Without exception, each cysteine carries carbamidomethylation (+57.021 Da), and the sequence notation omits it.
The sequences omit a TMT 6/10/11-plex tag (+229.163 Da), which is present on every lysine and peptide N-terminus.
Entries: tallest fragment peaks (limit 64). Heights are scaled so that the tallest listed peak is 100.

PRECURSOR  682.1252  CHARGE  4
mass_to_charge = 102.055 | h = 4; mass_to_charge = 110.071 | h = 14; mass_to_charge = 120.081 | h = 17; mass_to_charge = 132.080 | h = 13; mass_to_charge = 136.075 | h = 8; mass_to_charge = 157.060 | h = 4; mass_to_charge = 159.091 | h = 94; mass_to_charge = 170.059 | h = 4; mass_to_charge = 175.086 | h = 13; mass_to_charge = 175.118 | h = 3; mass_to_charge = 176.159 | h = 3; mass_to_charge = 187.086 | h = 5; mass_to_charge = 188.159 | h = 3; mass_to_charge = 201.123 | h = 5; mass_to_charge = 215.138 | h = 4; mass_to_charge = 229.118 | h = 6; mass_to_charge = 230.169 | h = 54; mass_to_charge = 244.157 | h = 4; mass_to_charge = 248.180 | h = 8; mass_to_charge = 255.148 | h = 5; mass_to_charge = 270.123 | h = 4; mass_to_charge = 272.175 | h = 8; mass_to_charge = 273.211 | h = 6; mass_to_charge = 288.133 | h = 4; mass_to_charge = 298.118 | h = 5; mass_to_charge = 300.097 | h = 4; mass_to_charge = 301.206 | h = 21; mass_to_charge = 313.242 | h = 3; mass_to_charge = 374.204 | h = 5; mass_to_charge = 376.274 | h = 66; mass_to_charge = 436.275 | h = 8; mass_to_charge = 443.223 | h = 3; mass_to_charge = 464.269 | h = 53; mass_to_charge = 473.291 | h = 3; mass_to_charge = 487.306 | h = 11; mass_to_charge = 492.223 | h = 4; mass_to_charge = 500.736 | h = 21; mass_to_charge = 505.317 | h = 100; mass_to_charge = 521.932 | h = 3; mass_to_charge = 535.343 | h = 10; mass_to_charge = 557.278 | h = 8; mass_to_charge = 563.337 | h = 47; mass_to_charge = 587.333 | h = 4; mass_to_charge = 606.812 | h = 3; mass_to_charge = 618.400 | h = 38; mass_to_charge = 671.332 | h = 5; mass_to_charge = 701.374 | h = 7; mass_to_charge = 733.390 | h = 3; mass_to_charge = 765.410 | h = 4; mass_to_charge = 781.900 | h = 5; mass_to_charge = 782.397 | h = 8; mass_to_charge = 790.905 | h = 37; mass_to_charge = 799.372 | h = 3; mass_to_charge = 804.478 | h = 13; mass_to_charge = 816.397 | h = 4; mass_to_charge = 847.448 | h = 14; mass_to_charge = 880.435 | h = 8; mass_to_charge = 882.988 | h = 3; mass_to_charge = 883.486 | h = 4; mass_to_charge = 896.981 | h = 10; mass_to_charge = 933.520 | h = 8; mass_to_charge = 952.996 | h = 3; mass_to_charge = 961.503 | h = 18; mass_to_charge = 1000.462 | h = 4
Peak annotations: 376.27: y1 +K | 505.32: y2 +E | 618.40: y3 +L | 804.48: y4 +W | 933.52: y5 +E | 301.21: b1 +A | 464.27: b2 +Y | 563.34: b3 +V | 765.41: b4 +W[Oxidation] | 880.44: b5 +D | 733.39: b8^2 +NNK | 790.91: b9^2 +D | 847.45: b10^2 +L | 896.98: b11^2 +V | 961.50: b12^2 +E | 487.31: y2-H2O | 244.16: y2-H2O^2 | 781.90: b9-H2O^2 | 782.40: b9-NH3^2 | 953.00: b12-NH3^2 | 273.21: a1 | 436.28: a2 | 535.34: a3 | 201.12: int(DL-CO) | 229.12: int(DL) | 473.29: int(KD) | 587.33: int(NKD) | 701.37: int(DNNK) | 102.06: imm E | 136.08: imm Y | 159.09: imm W | 230.17: whole tag
Call: AYVW[Oxidation]DNNKDLVEWLEK
Confidence: fairly confident, 90%
Close rivals: nothing close
PTMs: oxidation on W4 | Chemical formula: C118[13C]12H196N25[15N]3O35 | Monoisotopic mass: 2724.4732 Da | Mass error: -0.5 ppm | Explained intensity: 78% | Bond coverage: 13 of 15 | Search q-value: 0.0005 | Observed mass: 2724.472 Da | Order not fixed by the main ion series: N6-K8

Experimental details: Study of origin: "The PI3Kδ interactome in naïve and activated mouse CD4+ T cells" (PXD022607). The sample analysed here came from Mus musculus. Experimental condition: material: CD4+ T cell blasts; extract: streptavidin affinity purification; mixed: p110δ-AviTag vs control pull-down, unstimulated vs TCR-stimulated. Peptides were produced with trypsin as the protease. Run on Q Exactive Plus, fragmented with HCD.